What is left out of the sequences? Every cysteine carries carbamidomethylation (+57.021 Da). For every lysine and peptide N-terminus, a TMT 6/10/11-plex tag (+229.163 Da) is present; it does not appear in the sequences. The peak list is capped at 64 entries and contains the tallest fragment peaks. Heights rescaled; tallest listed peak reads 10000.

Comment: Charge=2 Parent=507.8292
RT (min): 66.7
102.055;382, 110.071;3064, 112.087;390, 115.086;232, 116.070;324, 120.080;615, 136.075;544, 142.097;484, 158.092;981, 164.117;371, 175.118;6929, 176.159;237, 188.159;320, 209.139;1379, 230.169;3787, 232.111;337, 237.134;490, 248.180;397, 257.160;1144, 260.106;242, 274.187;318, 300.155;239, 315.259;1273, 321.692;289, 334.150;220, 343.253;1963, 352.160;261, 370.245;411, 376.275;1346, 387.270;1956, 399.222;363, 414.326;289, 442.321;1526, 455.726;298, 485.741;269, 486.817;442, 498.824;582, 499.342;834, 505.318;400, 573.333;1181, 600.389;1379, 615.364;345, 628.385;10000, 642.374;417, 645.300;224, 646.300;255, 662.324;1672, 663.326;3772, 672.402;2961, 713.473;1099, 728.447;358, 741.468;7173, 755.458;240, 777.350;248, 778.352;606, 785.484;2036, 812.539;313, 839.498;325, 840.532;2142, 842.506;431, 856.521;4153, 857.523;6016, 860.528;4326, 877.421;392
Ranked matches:
#1 LVGEIVR [fairly high, 90%]
PTMs: only the fixed ones; Intensity explained: 56%; Backbone bonds with an ion: 6 of 6
Peak assignments:
- 175.118: y1
- 274.187: y2
- 387.270: y3
- 573.333: y5
- 672.402: y6
- 343.253: b1
- 442.321: b2
- 499.342: b3
- 628.385: b4
- 741.468: b5
- 840.532: b6
- 158.092: y1-17
- 257.160: y2-17
- 370.245: y3-17
- 315.259: a1
- 414.326: a2
- 600.389: a4
- 713.473: a5
- 812.539: a6
- 498.824: precursor-18^2
- 300.155: internal GEI
- 399.222: internal VGEI
- 102.055: imm(E)
- 112.087: imm(R-17)
- 230.169: intact tag

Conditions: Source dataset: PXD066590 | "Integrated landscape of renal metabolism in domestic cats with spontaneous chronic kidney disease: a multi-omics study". The material is from Felis catus. Conditions of this sample: material: kidney cortex. Proteins were digested with trypsin. Acquisition was done on Orbitrap Fusion Lumos.